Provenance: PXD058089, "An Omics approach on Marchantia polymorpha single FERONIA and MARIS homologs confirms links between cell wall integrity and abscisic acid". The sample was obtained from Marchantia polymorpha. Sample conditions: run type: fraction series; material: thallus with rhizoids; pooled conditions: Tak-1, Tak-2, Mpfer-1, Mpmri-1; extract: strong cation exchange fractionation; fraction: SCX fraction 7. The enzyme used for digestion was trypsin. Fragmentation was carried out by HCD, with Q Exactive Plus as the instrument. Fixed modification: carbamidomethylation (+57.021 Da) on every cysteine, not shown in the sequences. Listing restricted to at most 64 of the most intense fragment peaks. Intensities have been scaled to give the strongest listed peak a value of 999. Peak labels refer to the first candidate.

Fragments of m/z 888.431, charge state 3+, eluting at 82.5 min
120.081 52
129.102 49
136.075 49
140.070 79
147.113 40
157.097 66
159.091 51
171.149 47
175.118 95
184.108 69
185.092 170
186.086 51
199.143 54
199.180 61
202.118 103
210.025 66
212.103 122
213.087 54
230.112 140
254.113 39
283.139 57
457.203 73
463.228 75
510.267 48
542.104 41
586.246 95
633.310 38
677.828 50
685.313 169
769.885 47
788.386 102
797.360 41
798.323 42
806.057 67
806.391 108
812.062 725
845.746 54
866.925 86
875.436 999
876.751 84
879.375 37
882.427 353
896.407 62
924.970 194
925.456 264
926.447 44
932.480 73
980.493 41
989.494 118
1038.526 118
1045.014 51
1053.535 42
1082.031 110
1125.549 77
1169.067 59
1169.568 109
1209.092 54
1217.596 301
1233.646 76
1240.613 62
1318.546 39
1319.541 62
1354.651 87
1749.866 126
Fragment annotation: y1 at 175.12 | y7 at 788.39 | y8 at 925.46 | y8 2+ at 463.23 | y9 at 1038.53 | y10 at 1169.57 | y11 at 1240.61 | y12 at 1354.65 | y12 2+ at 677.83 | y14 2+ at 769.89 | y16 at 1749.87 | y16 2+ at 875.44 | y17 2+ at 924.97 | y18 2+ at 989.49 | y19 2+ at 1053.54 | y20 2+ at 1082.03 | y21 2+ at 1125.55 | y22 2+ at 1169.07 | y23 2+ at 1217.60 | y23 3+ at 812.06 | y24 3+ at 845.75 | b2 at 230.11 | y16-NH3 2+ at 866.93 | y18-H2O 2+ at 980.49 | y19-NH3 2+ at 1045.01 | y23-NH3 2+ at 1209.09 | b2-H2O at 212.10 | b2-NH3 at 213.09 | b8-NH3 at 798.32 | b9-H2O at 896.41 | a2 at 202.12 | parent-H2O 3+ at 882.43 | int PS-CO at 157.10 | int PS at 185.09 | int GQ at 186.09 | int PNA at 283.14 | int PSSGQ at 457.20 | int PNALN at 510.27 | int PSSGQE at 586.25
Candidate peptides:
* QTPSSGQEVPNALNAMLHNEEVAAR	0.99
Elemental formula: C110H179N35O40S
Calculated monoisotopic mass: 2662.2769 Da
Bonds covered: 17 of 24